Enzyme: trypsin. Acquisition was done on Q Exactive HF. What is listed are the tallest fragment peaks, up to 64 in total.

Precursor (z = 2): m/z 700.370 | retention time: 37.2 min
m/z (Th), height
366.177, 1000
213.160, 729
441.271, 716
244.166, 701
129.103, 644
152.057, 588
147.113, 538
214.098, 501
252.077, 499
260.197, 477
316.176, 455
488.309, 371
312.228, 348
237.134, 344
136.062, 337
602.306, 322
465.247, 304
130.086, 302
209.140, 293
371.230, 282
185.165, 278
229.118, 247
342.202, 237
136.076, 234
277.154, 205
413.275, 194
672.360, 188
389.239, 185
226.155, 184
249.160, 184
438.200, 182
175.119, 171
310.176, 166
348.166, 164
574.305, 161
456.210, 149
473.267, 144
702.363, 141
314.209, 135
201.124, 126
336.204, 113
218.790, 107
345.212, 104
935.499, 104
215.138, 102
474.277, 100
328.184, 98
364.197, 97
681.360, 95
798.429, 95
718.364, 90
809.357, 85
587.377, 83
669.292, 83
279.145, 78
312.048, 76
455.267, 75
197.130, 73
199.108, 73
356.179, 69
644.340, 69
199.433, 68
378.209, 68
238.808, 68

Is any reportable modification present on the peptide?
No modification to report.

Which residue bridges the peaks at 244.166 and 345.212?
Observed difference: 101.046. Matching residue: threonine (T). Residue mass: 101.048.

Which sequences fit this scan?
DIHVHVPEGATPK - very strong

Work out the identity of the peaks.
* 129.103 = y(1)-H2O
* 130.086 = y(1)-NH3
* 147.113 = y(1)
* 201.124 = a(2)
* 226.155 = y(2)-H2O
* 229.118 = b(2)
* 244.166 = y(2)
* 328.184 = y(3)-NH3
* 336.204 = internal-VHV
* 345.212 = y(3)
* 348.166 = b(3)-H2O
* 366.177 = b(3)
* 455.267 = y(5)-H2O
* 456.210 = internal-PEGAT
* 465.247 = b(4)
* 473.267 = y(5)
* 574.305 = a(5)
* 602.306 = b(5)
* 681.360 = y(7)-H2O
* 798.429 = b(7)
* 935.499 = y(9)

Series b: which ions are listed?
b2, b3, b4, b5 and b7.

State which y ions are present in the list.
y1, y2, y3, y5 and y9.

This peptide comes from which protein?
Lon protease (lon, B4EU55, Proteus mirabilis), residues 663 to 675.